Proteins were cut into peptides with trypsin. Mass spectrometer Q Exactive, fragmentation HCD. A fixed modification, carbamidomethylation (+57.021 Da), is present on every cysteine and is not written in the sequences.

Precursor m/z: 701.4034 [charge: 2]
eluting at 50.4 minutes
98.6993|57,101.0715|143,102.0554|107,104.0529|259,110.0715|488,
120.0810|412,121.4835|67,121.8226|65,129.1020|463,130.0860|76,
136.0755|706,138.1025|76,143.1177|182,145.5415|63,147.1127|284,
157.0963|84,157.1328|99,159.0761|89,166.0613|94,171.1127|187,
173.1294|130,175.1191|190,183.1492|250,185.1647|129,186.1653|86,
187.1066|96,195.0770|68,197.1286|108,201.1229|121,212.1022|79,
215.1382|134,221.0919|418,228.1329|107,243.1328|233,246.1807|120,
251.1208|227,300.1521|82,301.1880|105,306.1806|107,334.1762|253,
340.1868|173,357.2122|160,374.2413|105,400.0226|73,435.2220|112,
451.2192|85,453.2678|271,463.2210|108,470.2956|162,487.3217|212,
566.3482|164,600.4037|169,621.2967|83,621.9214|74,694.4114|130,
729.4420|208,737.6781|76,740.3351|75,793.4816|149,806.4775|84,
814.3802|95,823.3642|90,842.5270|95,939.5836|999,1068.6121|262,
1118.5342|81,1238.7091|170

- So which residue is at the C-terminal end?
  Lysine (K)

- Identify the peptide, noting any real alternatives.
  YGIEPIELIQVK
Assignment confidence: 0.99

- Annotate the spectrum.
  101.0715,immonium Q
102.0554,immonium E
129.1020,y1-H2O
130.0860,y1-NH3
136.0755,immonium Y
147.1127,y1
221.0919,b2
246.1807,y2
300.1521,int(GIE)
306.1806,a3
334.1762,b3
340.1868,int(IEP)
357.2122,y3-NH3
374.2413,y3
435.2220,a4
453.2678,int(IEPI)
463.2210,b4
470.2956,y8++
487.3217,y4
600.4037,y5
694.4114,int(PIELIQ)
729.4420,y6
842.5270,y7
939.5836,y8
1068.6121,y9

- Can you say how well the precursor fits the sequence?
  Referenced to the computed m/z of 701.4030, the error is +0.5 ppm.

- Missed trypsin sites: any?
  The peptide contains none.

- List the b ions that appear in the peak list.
  b2, b3 and b4.